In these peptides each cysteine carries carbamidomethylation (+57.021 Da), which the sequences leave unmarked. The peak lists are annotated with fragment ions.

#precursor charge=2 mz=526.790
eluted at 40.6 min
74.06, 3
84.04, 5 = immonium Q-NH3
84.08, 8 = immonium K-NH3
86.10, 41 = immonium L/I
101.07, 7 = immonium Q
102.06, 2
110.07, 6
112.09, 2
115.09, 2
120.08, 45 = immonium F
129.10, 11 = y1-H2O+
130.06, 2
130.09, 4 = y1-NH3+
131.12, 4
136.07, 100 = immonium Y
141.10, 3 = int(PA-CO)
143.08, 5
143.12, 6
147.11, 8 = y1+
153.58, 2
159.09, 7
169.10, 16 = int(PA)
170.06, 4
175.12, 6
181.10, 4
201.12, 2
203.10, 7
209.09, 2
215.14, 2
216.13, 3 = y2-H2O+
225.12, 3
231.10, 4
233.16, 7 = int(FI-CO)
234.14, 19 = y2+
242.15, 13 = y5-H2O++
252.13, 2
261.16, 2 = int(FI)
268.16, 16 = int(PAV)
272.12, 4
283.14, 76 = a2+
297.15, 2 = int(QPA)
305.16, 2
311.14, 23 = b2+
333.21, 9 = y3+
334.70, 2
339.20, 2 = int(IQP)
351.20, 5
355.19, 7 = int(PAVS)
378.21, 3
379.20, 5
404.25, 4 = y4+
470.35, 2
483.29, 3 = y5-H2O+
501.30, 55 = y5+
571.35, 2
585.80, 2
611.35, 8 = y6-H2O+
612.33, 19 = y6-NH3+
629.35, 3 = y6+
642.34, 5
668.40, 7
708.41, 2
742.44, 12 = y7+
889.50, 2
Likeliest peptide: YFIQPAVSK
Certainty: confident
Modifications: none
Molecular formula: C51H77N11O13
Matched intensity: 82%
Backbone bonds with an ion: 7 of 8
Protein match: Uncharacterized protein (NITMOv2_1321, A0A0K2GA47)
Position in protein: 85-93
Neutral mass: 1051.565 Da
Residues whose order the peaks leave open: Y1-F2

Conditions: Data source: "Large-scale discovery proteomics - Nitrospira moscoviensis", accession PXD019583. This sample is of Nitrospira moscoviensis origin. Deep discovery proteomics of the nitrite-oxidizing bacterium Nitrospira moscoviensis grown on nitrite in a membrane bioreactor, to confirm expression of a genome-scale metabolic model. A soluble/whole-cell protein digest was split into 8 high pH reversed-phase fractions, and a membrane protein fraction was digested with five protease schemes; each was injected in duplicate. Conditions of this sample: run type: fraction series; strain: M-1; genome: NZ_CP011801.1; material: cells; medium: NOB mineral salts medium with nitrite; setting: membrane bioreactor, steady state; extract: soluble protein fraction, high pH reversed-phase fractionated; fraction: high pH fraction 5. The digesting enzyme was trypsin. Acquired on Q Exactive.